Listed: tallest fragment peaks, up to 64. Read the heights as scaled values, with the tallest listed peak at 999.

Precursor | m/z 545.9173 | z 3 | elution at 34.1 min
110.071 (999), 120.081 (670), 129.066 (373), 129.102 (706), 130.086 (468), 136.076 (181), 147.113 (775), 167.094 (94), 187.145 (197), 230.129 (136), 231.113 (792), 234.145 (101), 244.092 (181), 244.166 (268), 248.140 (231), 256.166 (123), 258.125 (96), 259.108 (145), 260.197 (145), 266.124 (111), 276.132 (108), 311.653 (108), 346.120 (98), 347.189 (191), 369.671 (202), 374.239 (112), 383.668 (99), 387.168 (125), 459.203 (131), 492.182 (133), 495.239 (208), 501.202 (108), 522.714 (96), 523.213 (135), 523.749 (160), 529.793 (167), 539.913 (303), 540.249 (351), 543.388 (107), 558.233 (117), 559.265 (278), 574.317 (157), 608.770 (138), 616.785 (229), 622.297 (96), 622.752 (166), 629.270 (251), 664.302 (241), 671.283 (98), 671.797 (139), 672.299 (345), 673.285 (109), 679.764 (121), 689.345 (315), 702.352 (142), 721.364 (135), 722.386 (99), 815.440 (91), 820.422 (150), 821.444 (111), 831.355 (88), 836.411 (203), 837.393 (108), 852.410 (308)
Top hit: QFQDAGH[Oxidation]FDAENIK
P(correct): 0.75
Alternative assignments: something unlisted 0.25
What each peak is:
ion	m/z
H immonium	110.071
F immonium	120.081
int(AG)	129.066
y1-H2O	129.102
y1-NH3	130.086
y1	147.113
int(QD)	244.092
a2	248.140
b2-H2O	258.125
b2-NH3	259.108
y2	260.197
b2	276.132
y3	374.239
b3-NH3	387.168
y8^2+	495.239
b4-H2O	501.202
b9-H2O^2+	522.714
y9^2+	523.749
p-H2O^3+	539.913
p-NH3^3+	540.249
b10-H2O^2+	558.233
y10^2+	559.265
y5	574.317
y11^2+	616.785
b11-H2O^2+	622.752
b6-H2O	629.270
y12-H2O^2+	671.797
y12-NH3^2+	672.299
b12-H2O^2+	679.764
y6	689.345
y7	836.411

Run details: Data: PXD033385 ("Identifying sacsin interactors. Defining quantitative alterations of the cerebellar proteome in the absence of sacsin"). Species listed for the study: Homo sapiens and Mus musculus. Recorded for this sample: strain: C57BL/6; material: cerebellum; genotype: Sacs knockout; extract: whole tissue lysate (8 M urea); method: Orbitrap Exploris 480. The proteins had been digested by trypsin. Fragmentation by HCD.